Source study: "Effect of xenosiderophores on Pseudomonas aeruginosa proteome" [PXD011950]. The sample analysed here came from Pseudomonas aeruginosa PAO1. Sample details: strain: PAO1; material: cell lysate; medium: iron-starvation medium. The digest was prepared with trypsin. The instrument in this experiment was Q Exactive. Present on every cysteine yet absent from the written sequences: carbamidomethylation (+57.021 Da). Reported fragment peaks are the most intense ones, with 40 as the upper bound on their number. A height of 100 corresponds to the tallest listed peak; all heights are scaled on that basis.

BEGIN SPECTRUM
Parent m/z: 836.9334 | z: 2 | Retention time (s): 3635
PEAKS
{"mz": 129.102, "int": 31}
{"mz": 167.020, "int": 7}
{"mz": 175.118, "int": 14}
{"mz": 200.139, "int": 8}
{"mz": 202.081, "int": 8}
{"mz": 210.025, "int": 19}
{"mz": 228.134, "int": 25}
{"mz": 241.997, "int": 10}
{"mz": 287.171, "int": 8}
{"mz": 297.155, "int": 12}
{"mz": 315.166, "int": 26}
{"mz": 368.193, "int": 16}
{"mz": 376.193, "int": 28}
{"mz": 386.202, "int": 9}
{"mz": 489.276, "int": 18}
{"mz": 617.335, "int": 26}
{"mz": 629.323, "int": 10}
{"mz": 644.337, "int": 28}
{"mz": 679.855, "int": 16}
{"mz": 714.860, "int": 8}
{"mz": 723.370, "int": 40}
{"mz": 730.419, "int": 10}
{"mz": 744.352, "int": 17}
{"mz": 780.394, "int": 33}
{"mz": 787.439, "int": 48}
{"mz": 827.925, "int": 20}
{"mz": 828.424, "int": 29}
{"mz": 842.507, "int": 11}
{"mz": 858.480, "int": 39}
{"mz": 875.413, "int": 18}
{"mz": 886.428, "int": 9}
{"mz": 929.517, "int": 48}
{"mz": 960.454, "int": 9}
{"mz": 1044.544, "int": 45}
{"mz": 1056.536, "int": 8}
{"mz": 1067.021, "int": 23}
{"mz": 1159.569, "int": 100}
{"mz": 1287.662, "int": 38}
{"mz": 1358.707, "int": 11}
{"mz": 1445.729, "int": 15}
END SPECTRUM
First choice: INSAKDDAAGLQISNR, high
Mods: none | Molecular formula: C68H117N23O26 | Theoretical neutral mass: 1671.8540 Da | Share of listed intensity explained: 86% | Bonds covered: 14 of 15 | Residues the ladder does not order: S14-N15
Fragment matches: y1 = 175.12, y3 = 376.19, y4 = 489.28, y5 = 617.34, y6 = 730.42, y7 = 787.44, y8 = 858.48, y9 = 929.52, y10 = 1044.54, y11 = 1159.57, y12 = 1287.66, y12^2 = 644.34, y13 = 1358.71, y13^2 = 679.86, y14 = 1445.73, y14^2 = 723.37, y15^2 = 780.39, b2 = 228.13, b3 = 315.17, b4 = 386.20, b6 = 629.32, b7 = 744.35, b9 = 886.43, b11 = 1056.54, y14-NH3^2 = 714.86, b3-H2O = 297.16, b4-H2O = 368.19, a2 = 200.14, a3 = 287.17, parent-H2O^2 = 827.93, parent-NH3^2 = 828.42, internal NS = 202.08